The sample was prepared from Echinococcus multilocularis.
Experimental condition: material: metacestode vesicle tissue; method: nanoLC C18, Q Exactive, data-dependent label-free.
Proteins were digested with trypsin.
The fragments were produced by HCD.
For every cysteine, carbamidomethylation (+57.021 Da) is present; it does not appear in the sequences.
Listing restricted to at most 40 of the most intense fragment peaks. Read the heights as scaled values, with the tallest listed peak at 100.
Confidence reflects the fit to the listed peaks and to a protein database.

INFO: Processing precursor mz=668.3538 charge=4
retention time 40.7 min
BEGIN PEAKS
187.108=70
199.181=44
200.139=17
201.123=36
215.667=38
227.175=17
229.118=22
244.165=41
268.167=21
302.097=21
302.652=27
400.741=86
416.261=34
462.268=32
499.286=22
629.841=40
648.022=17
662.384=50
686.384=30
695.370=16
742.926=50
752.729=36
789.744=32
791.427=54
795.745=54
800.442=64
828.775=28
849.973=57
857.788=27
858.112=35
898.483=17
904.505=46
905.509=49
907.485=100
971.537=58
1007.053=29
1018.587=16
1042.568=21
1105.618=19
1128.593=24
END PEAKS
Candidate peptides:
1) VSVEGDAAKDVDLLTLEDIRDQIR | 99%
Error: -0.4 ppm
Share of listed intensity explained: 72%
Cleavages seen: 15 of 23
Protein's organism: Echinococcus multilocularis
Measured neutral mass: 2669.386 Da
Assignments: 416.261 is y3, 400.741 is y6(2+), 629.841 is y10(2+), 686.384 is y11(2+), 742.926 is y12(2+), 800.442 is y13(2+), 849.973 is y14(2+), 907.485 is y15(2+), 971.537 is y16(2+), 648.022 is y16(3+), 1007.053 is y17(2+), 1042.568 is y18(2+), 1128.593 is y20(2+), 752.729 is y20(3+), 795.745 is y21(3+), 828.775 is y22(3+), 857.788 is y23(3+), 187.108 is b2, 898.483 is y7-NH3, 791.427 is y13-H2O(2+), 268.167 is b3-H2O, 199.181 is LL-CO internal, 200.139 is AK internal, 201.123 is VE-CO internal, 227.175 is LL internal, 229.118 is VE internal, 302.097 is EGD internal
Likely also present: AAKLDPSNVSILESLTSVR, charge 3, m/z 667.37; its peaks: 462.268 is y4, 499.286 is b5, 662.384 is y6, 904.505 is y8